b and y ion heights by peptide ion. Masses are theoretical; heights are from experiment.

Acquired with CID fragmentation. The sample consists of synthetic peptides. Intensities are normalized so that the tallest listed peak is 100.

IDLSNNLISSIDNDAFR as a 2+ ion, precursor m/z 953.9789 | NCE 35
322.187 [2] [y2+] 342.202 [1] [b3+] 393.224 [4] [y3+]
429.234 [2] [b4+] 469.222 [1] [y8++] 508.251 [5] [y4+]
543.277 [2] [b5+] 569.280 [1] [y10++] 622.294 [14] [y5+]
625.822 [1] [y11++] 657.320 [4] [b6+] 737.321 [39] [y6+]
770.404 [13] [b7+] 783.381 [3] [y14++] 839.923 [10] [y15++]
850.405 [13] [y7+] 883.488 [19] [b8+] 897.437 [1] [y16++]
937.437 [30] [y8+] 970.520 [2] [b9+] 1024.469 [100] [y9+]
1057.552 [2] [b10+] 1137.553 [41] [y10+] 1170.636 [4] [b11+]
1250.638 [9] [y11+] 1285.663 [4] [b12+] 1364.680 [6] [y12+]
1399.706 [2] [b13+] 1478.723 [4] [y13+] 1514.733 [3] [b14+]
1565.755 [2] [y14+] 1585.770 [1] [b15+] 1678.839 [1] [y15+]
1732.839 [2] [b16+]

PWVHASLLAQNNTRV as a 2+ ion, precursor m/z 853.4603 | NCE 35
274.187 [2] [y2+] 284.139 [17] [b2+] 375.235 [3] [y3+]
383.208 [14] [b3+] 396.214 [1] [b7++] 458.254 [1] [y8++]
489.278 [6] [y4+] 520.267 [12] [b4+] 552.303 [1] [b10++]
558.312 [1] [y10++] 591.304 [32] [b5+] 603.321 [27] [y5+]
609.325 [2] [b11++] 662.360 [42] [y12++] 666.346 [2] [b12++]
678.336 [15] [b6+] 711.894 [22] [y13++] 716.870 [2] [b13++]
731.379 [39] [y6+] 791.420 [31] [b7+] 794.921 [82] [b14++]
802.417 [82] [y7+] 804.934 [18] [y14++] 904.504 [51] [b8+]
915.501 [65] [y8+] 975.541 [30] [b9+] 1028.585 [31] [y9+]
1103.600 [17] [b10+] 1115.617 [100] [y10+] 1186.654 [62] [y11+]
1217.643 [5] [b11+] 1323.713 [50] [y12+] 1331.686 [4] [b12+]
1422.781 [15] [y13+] 1432.733 [5] [b13+] 1608.860 [1] [y14+]

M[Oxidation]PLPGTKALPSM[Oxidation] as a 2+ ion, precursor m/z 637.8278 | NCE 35
245.095 [19] [b2+] 253.085 [4] [y2+] 350.138 [36] [y3+]
358.180 [43] [b3+] 371.202 [1] [b7++] 382.205 [1] [y7++]
455.232 [2] [b4+] 459.242 [11] [y9++] 463.222 [3] [y4+]
463.262 [3] [b9++] 511.789 [1] [b10++] 512.254 [1] [b5+]
515.784 [26] [y10++] 534.259 [1] [y5+] 555.305 [4] [b11++]
564.310 [2] [y11++] 613.301 [1] [b6+] 662.354 [1] [y6+]
741.396 [1] [b7+] 763.402 [2] [y7+] 812.433 [1] [b8+]
820.423 [4] [y8+] 917.476 [100] [y9+] 925.518 [35] [b9+]
1022.570 [1] [b10+] 1030.560 [6] [y10+] 1109.602 [6] [b11+]
1127.613 [1] [y11+]

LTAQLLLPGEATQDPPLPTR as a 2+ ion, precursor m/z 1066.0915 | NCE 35
373.219 [5] [y3+] 414.235 [1] [b4+] 486.303 [1] [y4+]
527.319 [2] [b5+] 583.356 [1] [y5+] 612.815 [1] [y11++]
640.403 [10] [b6+] 641.325 [3] [y12++] 680.409 [31] [y6+]
689.852 [1] [y13++] 746.394 [1] [y14++] 753.487 [18] [b7+]
795.436 [3] [y7+] 802.936 [1] [y15++] 850.540 [1] [b8+]
859.478 [1] [y16++] 907.561 [1] [b9+] 923.495 [2] [y8+]
923.507 [2] [y17++] 1009.549 [1] [y19++] 1024.542 [3] [y9+]
1036.604 [3] [b10+] 1095.579 [5] [y10+] 1107.641 [2] [b11+]
1208.688 [1] [b12+] 1224.622 [1] [y11+] 1281.643 [2] [y12+]
1336.747 [3] [b13+] 1378.696 [100] [y13+] 1451.774 [13] [b14+]
1491.780 [15] [y14+] 1548.827 [1] [b15+] 1604.864 [4] [y15+]
1645.880 [1] [b16+] 1717.948 [1] [y16+] 1758.964 [6] [b17+]
1846.007 [1] [y17+] 1856.016 [1] [b18+] 1957.064 [1] [b19+]